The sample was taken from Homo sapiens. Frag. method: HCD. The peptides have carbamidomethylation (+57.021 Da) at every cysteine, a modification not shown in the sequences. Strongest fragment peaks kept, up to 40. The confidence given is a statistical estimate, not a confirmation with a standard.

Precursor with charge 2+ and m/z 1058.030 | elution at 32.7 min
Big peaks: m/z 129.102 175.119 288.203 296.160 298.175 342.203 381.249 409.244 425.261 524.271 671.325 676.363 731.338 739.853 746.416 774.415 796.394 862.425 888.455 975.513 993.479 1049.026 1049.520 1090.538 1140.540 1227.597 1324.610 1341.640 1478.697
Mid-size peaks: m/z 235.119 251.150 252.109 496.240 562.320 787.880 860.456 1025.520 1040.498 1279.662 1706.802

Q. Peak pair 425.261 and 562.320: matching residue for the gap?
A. Between the peaks lies a gap of 137.059, matching histidine (H), for which the residue mass is 137.059.

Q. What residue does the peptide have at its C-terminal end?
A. Arginine (R).

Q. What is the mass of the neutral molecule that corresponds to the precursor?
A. With 1.00728 as the proton mass, (m/z − 1.00728) × 2 = 2114.045 Da.

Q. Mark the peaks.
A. 175.119 = y1 | 251.150 = int(LH) | 252.109 = int(HN) | 288.203 = y2 | 296.160 = b3 | 342.203 = int(LID) | 381.249 = a4 | 409.244 = b4 | 425.261 = y3 | 524.271 = b5 | 562.320 = y4 | 671.325 = y11++ | 676.363 = y5 | 731.338 = y12-NH3++ | 739.853 = y12++ | 746.416 = a7 | 774.415 = b7 | 787.880 = y13-NH3++ | 796.394 = y13++ | 860.456 = a8 | 862.425 = y7 | 888.455 = b8 | 975.513 = y8 | 1025.520 = b9 | 1049.026 = precursor-H2O++ | 1049.520 = precursor-NH3++ | 1090.538 = y9 | 1140.540 = b10 | 1227.597 = y10 | 1324.610 = y11-NH3 | 1341.640 = y11 | 1478.697 = y12 | 1706.802 = y14

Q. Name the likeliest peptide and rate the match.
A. [-17.0265]-QALIDLHNHDLGENHHLR (prob. 0.99)

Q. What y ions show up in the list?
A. y1, y2, y3, y4, y5, y7, y8, y9, y10, y11, y12, y13 and y14.

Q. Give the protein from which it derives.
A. Polypyrimidine tract-binding protein 1 (PTBP1, P26599), residues 532 to 549.